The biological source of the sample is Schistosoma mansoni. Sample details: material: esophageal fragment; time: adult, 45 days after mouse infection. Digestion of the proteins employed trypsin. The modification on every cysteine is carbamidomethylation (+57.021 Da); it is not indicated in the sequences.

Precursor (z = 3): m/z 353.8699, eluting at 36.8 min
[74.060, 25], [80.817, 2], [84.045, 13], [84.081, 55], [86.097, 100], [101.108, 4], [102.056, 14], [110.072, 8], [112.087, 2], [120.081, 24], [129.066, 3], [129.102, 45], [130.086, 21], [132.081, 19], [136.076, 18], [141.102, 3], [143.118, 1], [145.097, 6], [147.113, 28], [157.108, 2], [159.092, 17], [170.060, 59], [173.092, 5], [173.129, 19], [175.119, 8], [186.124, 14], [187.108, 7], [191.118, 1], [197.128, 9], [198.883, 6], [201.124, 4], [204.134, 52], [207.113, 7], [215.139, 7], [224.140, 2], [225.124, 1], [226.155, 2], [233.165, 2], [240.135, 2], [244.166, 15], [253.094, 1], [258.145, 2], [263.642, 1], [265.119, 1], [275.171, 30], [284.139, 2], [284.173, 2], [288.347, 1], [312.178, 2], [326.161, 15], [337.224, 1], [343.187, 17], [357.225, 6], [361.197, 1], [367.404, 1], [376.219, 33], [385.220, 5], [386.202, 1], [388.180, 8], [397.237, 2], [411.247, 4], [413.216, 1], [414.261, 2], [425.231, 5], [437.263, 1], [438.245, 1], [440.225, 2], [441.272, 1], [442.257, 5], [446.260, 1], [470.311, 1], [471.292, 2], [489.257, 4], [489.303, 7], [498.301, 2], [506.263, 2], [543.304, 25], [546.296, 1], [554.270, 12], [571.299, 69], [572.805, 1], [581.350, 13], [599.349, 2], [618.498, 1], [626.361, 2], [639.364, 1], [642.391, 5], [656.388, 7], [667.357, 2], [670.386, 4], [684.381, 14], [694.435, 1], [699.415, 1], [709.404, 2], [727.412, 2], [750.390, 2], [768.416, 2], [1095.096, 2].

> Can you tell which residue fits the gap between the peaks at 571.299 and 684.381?
Observed 113.082, residue mass 113.084, matched to leucine or isoleucine (L/I).

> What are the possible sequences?
- WRVELTAGK (almost certain)

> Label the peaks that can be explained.
74.060	y1 2+
84.045	E-H2O immonium
84.081	K-NH3 immonium
86.097	L/I immonium
101.108	K immonium
102.056	E immonium
112.087	R-NH3 immonium
129.066	internal-AG
129.102	y1-H2O
130.086	y1-NH3
145.097	internal-TA-CO
147.113	y1
159.092	W immonium
173.092	internal-TA
186.124	y2-H2O
187.108	y2-NH3
197.128	internal-LT-H2O
204.134	y2
215.139	internal-LT
258.145	y3-NH3
275.171	y3
326.161	b2-NH3
343.187	b2
376.219	y4
385.220	internal-RVE
414.261	a3
425.231	b3-NH3
437.263	y8 2+
442.257	b3
471.292	y5-H2O
489.303	y5
498.301	internal-RVEL
543.304	a4
554.270	b4-NH3
571.299	b4
656.388	a5
667.357	b5-NH3
684.381	b5

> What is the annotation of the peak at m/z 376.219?
At m/z 376.219: y4, corresponding to the last 4 residues (TAGK), charge 1+.

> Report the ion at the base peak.
That peak, m/z 86.097, is L/I immonium: the immonium ion of leucine or isoleucine.

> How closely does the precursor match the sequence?
The m/z calculates to 353.8697, so the error is +0.6 ppm.